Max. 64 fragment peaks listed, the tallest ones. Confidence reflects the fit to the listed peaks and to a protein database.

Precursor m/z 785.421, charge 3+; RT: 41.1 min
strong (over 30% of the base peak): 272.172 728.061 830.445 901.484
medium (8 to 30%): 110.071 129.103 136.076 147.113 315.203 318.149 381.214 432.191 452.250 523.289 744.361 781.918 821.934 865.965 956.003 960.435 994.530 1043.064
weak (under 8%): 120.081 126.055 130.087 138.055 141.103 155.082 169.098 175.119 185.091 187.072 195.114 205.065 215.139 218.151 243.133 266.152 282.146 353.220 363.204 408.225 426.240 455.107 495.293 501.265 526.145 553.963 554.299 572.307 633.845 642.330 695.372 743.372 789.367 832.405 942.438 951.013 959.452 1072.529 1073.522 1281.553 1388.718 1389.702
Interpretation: ATPPSVAAPPAGAPEVAAERLEPR
Estimated confidence: 90%
Calculated mass: 2353.2390 Da; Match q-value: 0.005; Measured neutral mass: 2353.241 Da; Termini: one end was not made by the enzyme
Labelled peaks: y1 = 175.119 | y2 = 272.172 | y11 2+ = 633.845 | y15 2+ = 781.918 | y16 2+ = 830.445 | y17 2+ = 865.965 | y18 2+ = 901.484 | y19 2+ = 951.013 | y20 2+ = 994.530 | y21 2+ = 1043.064 | y22 3+ = 728.061 | b8 = 695.372 | y16-NH3 2+ = 821.934 | b2-H2O = 155.082 | int. APP = 266.152 | int. PPS = 282.146 | int. PPSV = 381.214 | int. PPSVA = 452.250 | int. PPSVAA = 523.289

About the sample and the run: The proteins underwent trypsin digestion. Precursor fragmentation: HCD.